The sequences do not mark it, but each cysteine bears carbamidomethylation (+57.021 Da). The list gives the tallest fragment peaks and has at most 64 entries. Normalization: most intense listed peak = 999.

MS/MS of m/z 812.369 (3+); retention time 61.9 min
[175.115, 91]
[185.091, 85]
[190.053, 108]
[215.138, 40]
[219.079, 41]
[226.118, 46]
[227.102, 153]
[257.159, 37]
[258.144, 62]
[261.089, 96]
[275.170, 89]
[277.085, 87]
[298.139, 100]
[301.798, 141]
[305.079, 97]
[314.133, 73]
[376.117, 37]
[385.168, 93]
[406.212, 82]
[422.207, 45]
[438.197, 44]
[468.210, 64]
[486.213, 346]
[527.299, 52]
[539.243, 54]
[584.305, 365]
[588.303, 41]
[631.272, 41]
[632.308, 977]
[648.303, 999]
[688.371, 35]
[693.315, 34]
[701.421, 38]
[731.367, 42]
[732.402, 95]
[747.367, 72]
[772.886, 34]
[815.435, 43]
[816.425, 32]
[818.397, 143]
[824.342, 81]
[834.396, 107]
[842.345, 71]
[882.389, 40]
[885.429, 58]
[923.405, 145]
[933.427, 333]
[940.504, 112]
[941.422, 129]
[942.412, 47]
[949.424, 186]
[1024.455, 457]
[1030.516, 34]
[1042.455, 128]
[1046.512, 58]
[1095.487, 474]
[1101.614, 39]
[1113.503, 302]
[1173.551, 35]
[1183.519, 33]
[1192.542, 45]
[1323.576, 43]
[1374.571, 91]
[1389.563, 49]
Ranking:
1. SPEATPDGSVTAM[Oxidation]ELDSVPEMQK	0.80
2. SPEATPDGSVTAMELDSVPEM[Oxidation]QK	0.20
The peaks do not settle the modification site.
Source protein: PPM-type phosphatase domain-containing protein (SMACR_12795, A0A8S8ZX56); Protein positions: 597-619; Taxon: Sordaria macrospora
Peaks accounted for for the first candidate: 275.170 = y_2 | 406.212 = y_3 | 632.308 = y_5 | 731.367 = y_6 | 818.397 = y_7 | 933.427 = y_8 | 1046.512 = y_9 | 185.091 = b_2 | 314.133 = b_3 | 385.168 = b_4 | 486.213 = b_5 | 842.345 = b_9 | 941.422 = b_10 | 1042.455 = b_11 | 1113.503 = b_12 | 1389.563 = b_14 | 257.159 = y_2-H2O | 258.144 = y_2-NH3 | 468.210 = b_5-H2O | 824.342 = b_9-H2O | 923.405 = b_10-H2O | 1024.455 = b_11-H2O | 1095.487 = b_12-H2O | 219.079 = internal AM[Oxidation] | 227.102 = internal PE | 261.089 = internal EM | 277.085 = internal M[Oxidation]E | 298.139 = internal PEA

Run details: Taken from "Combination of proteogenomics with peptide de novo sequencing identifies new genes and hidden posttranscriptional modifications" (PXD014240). Material from Sordaria macrospora was analysed. Sample details: strain: R19027 (wild type); genotype: wild type; genome: PRJNA391581; material: mycelium; time: 7 days; medium: BMM liquid medium; method: trypsin digestion, pH 8. Proteins were subjected to digestion with trypsin.